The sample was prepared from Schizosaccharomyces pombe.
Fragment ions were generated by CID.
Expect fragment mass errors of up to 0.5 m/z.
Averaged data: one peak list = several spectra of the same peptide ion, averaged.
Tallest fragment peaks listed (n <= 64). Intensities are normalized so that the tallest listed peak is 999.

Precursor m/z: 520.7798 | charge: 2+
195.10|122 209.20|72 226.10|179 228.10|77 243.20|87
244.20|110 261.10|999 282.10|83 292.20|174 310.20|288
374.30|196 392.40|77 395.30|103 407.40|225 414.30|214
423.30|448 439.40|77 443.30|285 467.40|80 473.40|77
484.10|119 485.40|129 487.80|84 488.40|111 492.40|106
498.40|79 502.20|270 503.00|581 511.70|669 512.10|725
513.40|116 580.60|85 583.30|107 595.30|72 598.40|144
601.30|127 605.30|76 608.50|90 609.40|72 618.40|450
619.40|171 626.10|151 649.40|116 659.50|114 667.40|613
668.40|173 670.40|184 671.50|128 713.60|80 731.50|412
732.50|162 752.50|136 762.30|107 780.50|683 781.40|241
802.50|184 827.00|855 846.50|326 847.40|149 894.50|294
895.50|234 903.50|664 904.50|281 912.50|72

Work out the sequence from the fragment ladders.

In neutral form, the 2+ precursor at m/z 520.7798 has a mass of 1039.545 Da.

We read the y series from the C-terminus, starting from water plus a proton (19.018):
y? 374.30: +355.28 = a stretch of undetermined residues
y? 618.40: +244.10 = a gap (could be D + E, or F + P, or L/I + M, or M(+15.99) + P, in either order)
y? 731.50: +113.10 = L/I
y? 846.50: +115.00 = D
y? 903.50: +57.00 = G
From the last y ion to the whole peptide (MH+): 137.05 = H

Beginning at a proton (1.007), read the b ions from the N-terminus:
b2 195.10: +194.09 = a gap (could be G + H, or P + P, in either order)
b3 310.20: +115.10 = D
b4 423.30: +113.10 = L/I
b6 667.40: +244.10 = a gap (could be D + E, or F + P, or L/I + M, or M(+15.99) + P, in either order)
b7 780.50: +113.10 = L/I
b8 894.50: +114.00 = N
Final b -> MH+ less water: 128.04 = K/Q

From these steps alone: HGDL{244.10}LN(K/Q). L is written for L/I.

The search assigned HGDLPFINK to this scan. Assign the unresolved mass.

244.10 Da is PF, whose residues add up to 244.121.
Peptide mass: 1039.545 Da (calculated).

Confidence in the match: confident
Identified fragments: b2 = 195.10, y2-H2O = 243.20, y2-NH3 = 244.20, y2 or y4 2+ = 261.10, a3 = 282.10, b3-H2O = 292.20, b3 = 310.20, y3 = 374.30, a4 = 395.30, b4 = 423.30, b5-H2O = 502.20, p-H2O 2+ = 512.10, y5 = 618.40, y5 isotope = 619.40, b6-H2O = 649.40, b6 = 667.40, b6 isotope = 668.40, y6 = 731.50, y6 isotope = 732.50, a7 = 752.50, b7 = 780.50, b7 isotope = 781.40, y7 = 846.50, y7 isotope = 847.40, b8 = 894.50, y8 = 903.50, y8 isotope = 904.50